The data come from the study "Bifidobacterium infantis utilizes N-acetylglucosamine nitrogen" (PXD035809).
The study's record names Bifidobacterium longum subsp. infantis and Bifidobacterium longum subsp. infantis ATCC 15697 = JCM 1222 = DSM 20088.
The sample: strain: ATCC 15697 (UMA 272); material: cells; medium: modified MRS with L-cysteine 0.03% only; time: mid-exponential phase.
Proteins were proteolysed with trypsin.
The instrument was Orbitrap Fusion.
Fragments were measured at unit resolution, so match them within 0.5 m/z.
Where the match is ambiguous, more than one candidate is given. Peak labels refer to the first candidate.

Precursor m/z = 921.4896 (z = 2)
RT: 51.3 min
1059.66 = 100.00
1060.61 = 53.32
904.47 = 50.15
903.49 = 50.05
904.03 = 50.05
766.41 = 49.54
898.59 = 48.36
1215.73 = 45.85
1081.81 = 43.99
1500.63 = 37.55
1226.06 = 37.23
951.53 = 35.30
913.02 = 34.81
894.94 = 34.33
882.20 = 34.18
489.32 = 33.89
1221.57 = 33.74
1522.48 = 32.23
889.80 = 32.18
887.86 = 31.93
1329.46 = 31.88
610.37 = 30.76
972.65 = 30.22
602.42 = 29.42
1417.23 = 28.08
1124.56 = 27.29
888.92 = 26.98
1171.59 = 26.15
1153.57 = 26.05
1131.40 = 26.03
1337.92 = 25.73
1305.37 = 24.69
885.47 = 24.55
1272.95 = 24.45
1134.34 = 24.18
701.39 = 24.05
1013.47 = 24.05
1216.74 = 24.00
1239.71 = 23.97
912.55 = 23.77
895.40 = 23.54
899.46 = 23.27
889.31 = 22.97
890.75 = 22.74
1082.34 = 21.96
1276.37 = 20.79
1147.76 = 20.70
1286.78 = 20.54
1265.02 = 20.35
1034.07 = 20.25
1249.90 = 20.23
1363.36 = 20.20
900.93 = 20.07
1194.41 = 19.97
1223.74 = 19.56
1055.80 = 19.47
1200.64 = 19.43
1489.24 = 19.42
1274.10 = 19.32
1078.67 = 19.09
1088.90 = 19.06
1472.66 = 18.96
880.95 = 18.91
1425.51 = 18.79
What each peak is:
489.32 → y4+
602.42 → y5+
610.37 → b6-NH3+
701.39 → y6+
766.41 → b8-NH3+
898.59 → y8-NH3+
899.46 → y8-NH3+ 13C
912.55 → prec-H2O++
972.65 → y9+
1059.66 → y10+
1060.61 → y10+ 13C
1124.56 → b12-NH3+
1215.73 → y12+
1216.74 → y12+ 13C
1223.74 → b13-NH3+
1286.78 → y13+
Suggested sequence: QIAENAGVSGDVVINTVR [90%]
Molecular formula: C77H132N24O28
Precursor mass error: +0.2 ppm
From protein: Chaperonin GroEL (groEL, B7GPR8)
Measured neutral mass: 1840.965 Da
Order not shown by the fragments: Q1-N5, G7-V8, G10-V12, N15-R18